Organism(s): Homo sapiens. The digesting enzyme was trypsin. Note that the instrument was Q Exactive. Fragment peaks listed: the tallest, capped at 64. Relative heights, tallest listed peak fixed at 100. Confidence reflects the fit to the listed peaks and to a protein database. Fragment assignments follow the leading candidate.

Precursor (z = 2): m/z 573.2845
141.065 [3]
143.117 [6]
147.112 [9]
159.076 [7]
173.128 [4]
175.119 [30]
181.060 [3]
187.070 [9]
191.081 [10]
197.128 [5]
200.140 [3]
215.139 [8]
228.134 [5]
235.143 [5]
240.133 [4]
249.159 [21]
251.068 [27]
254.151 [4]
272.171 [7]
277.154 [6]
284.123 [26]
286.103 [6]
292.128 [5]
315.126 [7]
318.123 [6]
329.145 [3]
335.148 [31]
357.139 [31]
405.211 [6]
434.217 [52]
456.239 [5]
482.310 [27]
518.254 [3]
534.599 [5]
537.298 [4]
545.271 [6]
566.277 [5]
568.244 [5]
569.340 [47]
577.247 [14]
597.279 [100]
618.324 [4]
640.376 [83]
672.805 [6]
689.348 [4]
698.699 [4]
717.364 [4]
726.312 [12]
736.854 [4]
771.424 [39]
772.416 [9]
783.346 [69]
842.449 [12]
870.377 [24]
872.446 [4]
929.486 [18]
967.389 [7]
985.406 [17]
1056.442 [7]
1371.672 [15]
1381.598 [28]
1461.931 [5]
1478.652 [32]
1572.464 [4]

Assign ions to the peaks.
640.38 -> y6+, 569.34 -> y5+, 771.42 -> y7+, 357.14 -> b4-H2O+, 175.12 -> y1+, 482.31 -> y4+, 929.49 -> y9+, 842.45 -> y8+, 272.17 -> y2+, 286.10 -> b3-H2O+, 456.24 -> y9-H2O++

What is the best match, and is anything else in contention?
ESSAMASPLPR
Posterior probability: 99%
Other candidates: -

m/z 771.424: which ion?
m/z 771.424 = y7+; the last 7 residues (MASPLPR), charge 1+.

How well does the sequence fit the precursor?
Theoretical m/z 573.2846; mass error -0.2 ppm.

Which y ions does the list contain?
y1, y2, y4, y5, y6, y7, y8 and y9.